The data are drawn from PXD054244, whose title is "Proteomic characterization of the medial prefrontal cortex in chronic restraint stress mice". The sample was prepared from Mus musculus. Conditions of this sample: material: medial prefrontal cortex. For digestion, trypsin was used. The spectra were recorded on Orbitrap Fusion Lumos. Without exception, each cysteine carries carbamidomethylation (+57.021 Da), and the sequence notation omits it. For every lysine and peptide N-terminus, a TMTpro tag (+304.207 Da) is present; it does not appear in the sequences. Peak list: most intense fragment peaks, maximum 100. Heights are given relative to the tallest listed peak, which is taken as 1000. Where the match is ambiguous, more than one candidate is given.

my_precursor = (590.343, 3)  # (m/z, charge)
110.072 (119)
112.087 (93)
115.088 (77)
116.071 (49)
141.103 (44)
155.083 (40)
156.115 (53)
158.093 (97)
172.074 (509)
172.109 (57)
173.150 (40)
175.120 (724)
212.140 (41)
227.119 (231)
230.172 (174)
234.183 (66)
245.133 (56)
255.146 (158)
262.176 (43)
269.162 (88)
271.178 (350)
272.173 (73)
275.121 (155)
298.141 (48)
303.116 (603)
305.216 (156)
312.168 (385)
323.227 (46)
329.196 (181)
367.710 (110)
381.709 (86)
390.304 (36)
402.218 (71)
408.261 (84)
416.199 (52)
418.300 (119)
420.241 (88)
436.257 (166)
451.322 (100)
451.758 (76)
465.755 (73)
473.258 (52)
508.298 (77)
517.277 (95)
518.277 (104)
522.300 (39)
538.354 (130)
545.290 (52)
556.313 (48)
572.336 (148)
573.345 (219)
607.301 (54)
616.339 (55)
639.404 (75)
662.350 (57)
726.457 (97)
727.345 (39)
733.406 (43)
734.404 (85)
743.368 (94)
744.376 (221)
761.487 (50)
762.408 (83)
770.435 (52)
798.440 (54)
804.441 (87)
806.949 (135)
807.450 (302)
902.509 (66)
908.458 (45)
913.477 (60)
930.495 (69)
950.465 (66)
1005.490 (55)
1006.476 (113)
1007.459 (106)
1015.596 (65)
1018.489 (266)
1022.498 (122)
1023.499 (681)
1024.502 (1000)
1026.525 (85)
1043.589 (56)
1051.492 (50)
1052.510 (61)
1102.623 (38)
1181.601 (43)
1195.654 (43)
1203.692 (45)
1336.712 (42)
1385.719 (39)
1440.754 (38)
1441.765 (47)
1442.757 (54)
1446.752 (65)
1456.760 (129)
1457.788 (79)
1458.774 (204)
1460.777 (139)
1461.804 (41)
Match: DRGEPALSTSK (90%)
Elemental formula: C63[13C]14H131N17[15N]4O25
Calculated mass: 1767.9976 Da
Cleavages seen: 7 of 10
Organism: Mus musculus
Measured neutral mass: 1768.007 Da
Residues whose order the peaks leave open: R2-E4, P5-A6
Identified fragments:
- 112.087: immonium R-17
- 305.216: intact tag
- 381.709: b4^2
- 420.241: b1
- 451.322: y1
- 465.755: b6^2
- 522.300: b7^2
- 538.354: y2
- 616.339: b9^2
- 639.404: y3
- 762.408: b4
- 902.509: a6
- 913.477: b6-17
- 930.495: b6
- 1015.596: a7
- 1043.589: b7